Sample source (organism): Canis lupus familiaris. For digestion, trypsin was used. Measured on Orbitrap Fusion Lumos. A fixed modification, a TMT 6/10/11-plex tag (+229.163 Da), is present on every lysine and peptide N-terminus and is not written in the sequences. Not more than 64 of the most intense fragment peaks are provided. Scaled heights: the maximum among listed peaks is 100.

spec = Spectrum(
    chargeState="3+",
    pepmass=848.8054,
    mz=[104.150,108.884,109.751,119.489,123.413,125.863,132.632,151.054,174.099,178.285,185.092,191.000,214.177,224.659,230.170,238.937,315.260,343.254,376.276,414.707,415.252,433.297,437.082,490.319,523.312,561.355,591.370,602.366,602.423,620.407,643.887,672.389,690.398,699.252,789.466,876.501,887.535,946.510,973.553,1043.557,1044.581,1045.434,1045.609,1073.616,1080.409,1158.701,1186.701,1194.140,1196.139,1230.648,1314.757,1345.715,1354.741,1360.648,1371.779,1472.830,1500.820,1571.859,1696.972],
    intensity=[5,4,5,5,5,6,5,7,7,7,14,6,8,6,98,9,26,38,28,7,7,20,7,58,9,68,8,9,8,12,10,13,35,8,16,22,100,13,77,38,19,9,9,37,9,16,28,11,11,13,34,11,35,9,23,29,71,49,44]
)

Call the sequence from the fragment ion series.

Precursor m/z = 848.8054, charge = 3+, neutral mass = 2543.394 Da.

y ions in order from the C-terminus, measured from water plus a proton (19.018):
y1 376.276: +357.258 = K(+229.16)
y2 433.297: +57.021 = G
y3 490.319: +57.022 = G
y4 561.355: +71.036 = A
y5 690.398: +129.043 = E
y6 789.466: +99.068 = V
y7 876.501: +87.035 = S
y8 973.553: +97.052 = P
y9 1044.581: +71.028 = A
y ion 1230.648: +186.067 = possibly W, or A + D, or E + G (order not shown)
Going from the last y ion to the whole peptide (MH+): 1313.75 = a gap of unknown composition

b-ion series, N-terminus onward, starting at 1.007 (a proton):
b2 415.252: +414.245 = possibly A + N, or G + Q, after taking off the terminal +229.16 (order not shown)
b4 887.535: +472.283 = possibly D + K(+229.16) (order not shown)
b5 1073.616: +186.081 = W
b6 1186.701: +113.085 = L/I
b7 1314.757: +128.056 = Q
b8 1371.779: +57.022 = G
b9 1500.820: +129.041 = E
b10 1571.859: +71.039 = A

These singly charged ions give only part of the sequence: [414.245 Da][472.283 Da]WLQGEAPSVEAGGK. I and L are not distinguished.

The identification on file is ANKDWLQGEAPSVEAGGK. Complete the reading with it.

414.245 = [TMT6plex]-AN (calculated 414.243)
472.283 = K[TMT6plex]D (calculated 472.285)
Whole peptide: calculated 2543.395 Da, measured 2543.394.

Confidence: 0.99
Explained peaks: {"b4+": 887.535, "intact tag": 230.170, "y8+": 973.553, "b9+": 1500.820, "y4+": 561.355, "y3+": 490.319, "b10+": 1571.859, "b5+": 1073.616, "b8-NH3+": 1354.741, "y5+": 690.398, "b7+": 1314.757, "a9+": 1472.830, "y1+": 376.276, "b6+": 1186.701, "b8+": 1371.779, "y7+": 876.501, "y2+": 433.297, "y9+": 1044.581, "a6+": 1158.701, "y6+": 789.466, "internal PS": 185.092, "y5-H2O+": 672.389, "y11+": 1230.648, "b2+": 415.252}